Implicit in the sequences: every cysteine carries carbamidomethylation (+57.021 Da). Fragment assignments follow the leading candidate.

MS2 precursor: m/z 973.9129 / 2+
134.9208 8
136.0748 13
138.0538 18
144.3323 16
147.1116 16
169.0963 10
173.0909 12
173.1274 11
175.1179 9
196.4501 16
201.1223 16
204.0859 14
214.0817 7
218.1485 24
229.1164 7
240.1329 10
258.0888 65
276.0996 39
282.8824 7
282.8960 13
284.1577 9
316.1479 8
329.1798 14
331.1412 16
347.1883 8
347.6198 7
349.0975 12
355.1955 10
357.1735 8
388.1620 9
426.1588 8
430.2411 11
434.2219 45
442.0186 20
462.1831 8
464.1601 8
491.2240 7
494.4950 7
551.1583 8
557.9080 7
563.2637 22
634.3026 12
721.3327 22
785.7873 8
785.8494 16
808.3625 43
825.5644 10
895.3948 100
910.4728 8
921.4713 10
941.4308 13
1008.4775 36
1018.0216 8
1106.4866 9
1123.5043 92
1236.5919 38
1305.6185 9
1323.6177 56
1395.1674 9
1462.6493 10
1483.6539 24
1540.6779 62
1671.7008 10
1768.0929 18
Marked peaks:
147.1116: y1
201.1223: y2-17
218.1485: y2
229.1164: int. ID
258.0888: b3-18
276.0996: b3
316.1479: int. SID
329.1798: y3-18
347.1883: y3
349.0975: int. MGC
434.2219: y4
464.1601: b5
563.2637: y5
634.3026: y6
721.3327: y7
808.3625: y8
895.3948: y9
1008.4775: y10
1106.4866: y11-17
1123.5043: y11
1236.5919: y12
1305.6185: y13-18
1323.6177: y13
1483.6539: y14
1540.6779: y15
1671.7008: y16
Sequence: GSMMGCSIDISSSAESEAK
Estimated confidence: firm
Elemental formula: C75H127N21O33S3
Cleavages seen: 16 of 18
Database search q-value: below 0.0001
Source protein: Calpain 9 (CAPN9, A0A671TLG5)
Organism: Sparus aurata

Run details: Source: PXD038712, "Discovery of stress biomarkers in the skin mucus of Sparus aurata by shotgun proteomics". The analysed material came from Sparus aurata. Sample details: material: skin mucus; treatment: hypoxia. The proteins were cleaved with trypsin. Spectrometer: Q Exactive.